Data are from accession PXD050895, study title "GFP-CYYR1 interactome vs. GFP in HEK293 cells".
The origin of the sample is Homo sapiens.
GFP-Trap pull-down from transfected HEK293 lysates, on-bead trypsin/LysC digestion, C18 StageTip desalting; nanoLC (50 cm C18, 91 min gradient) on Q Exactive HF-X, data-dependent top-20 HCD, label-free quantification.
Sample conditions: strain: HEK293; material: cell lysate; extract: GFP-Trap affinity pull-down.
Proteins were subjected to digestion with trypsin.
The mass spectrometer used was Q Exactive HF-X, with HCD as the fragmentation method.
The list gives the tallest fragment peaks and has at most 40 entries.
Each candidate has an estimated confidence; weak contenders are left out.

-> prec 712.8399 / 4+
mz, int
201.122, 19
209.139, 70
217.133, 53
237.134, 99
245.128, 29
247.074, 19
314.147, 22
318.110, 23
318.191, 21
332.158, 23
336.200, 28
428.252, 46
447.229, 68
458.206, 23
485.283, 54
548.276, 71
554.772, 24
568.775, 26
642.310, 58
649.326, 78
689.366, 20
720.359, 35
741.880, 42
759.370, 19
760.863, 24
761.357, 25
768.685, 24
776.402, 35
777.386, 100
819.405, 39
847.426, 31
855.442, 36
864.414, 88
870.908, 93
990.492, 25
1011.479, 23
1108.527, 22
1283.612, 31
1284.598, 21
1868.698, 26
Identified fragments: [(209.139, "a2"), (217.133, "int(FP-CO)"), (237.134, "b2"), (245.128, "int(FP)"), (314.147, "int(PFS-H2O)"), (318.191, "b3-H2O"), (332.158, "int(PFS)"), (336.200, "b3"), (447.229, "y5"), (458.206, "int(PTGVC)"), (548.276, "y6"), (554.772, "y12 2+"), (568.775, "b10 2+"), (642.310, "b11 2+"), (649.326, "y7"), (720.359, "y8"), (759.370, "y9-H2O"), (760.863, "b14-H2O 2+"), (761.357, "b14-NH3 2+"), (777.386, "y9"), (819.405, "b15 2+"), (864.414, "y10"), (870.908, "b16 2+"), (1011.479, "y11"), (1108.527, "y12"), (1283.612, "b11")]
Best candidate: HVVFTAETHNFPTGVCPFSGATTGTGGR (fairly confident, 90%)
Modifications: none
Formula: C125H186N36O39S
Bonds covered: 13 of 27
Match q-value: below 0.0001
Neutral mass: 2847.330 Da